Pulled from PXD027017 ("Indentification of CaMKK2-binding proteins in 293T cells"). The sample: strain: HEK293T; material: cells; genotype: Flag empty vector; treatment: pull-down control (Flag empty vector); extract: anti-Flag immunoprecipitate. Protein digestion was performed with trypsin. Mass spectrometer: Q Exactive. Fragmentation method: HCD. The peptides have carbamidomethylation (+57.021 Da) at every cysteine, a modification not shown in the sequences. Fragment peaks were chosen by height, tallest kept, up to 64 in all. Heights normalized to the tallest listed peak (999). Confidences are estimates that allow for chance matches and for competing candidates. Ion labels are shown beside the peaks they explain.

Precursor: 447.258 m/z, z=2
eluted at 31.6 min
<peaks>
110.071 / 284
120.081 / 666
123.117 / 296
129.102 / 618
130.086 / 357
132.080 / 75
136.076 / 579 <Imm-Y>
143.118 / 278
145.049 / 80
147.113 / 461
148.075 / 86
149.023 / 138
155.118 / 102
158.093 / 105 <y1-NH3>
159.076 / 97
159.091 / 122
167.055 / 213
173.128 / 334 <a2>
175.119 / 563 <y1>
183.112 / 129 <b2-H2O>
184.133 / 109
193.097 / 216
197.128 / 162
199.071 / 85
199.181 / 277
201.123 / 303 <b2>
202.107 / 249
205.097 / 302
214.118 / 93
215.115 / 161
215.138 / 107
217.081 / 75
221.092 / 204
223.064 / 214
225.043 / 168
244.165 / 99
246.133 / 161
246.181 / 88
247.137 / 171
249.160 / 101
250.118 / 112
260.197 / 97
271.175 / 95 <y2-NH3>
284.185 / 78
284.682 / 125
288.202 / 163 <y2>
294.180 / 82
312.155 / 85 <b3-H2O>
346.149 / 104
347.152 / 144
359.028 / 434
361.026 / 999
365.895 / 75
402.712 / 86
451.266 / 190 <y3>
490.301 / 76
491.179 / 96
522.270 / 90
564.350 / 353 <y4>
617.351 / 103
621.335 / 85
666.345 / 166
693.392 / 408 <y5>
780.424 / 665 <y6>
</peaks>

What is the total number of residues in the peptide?
Residue count: 7.

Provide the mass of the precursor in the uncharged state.
892.501 Da = 2 × (m/z − 1.00728).

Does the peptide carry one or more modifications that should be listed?
No, none to report.

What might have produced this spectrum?
LSELYLR, probability 99%

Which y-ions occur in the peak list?
y1, y2, y3, y4, y5 and y6.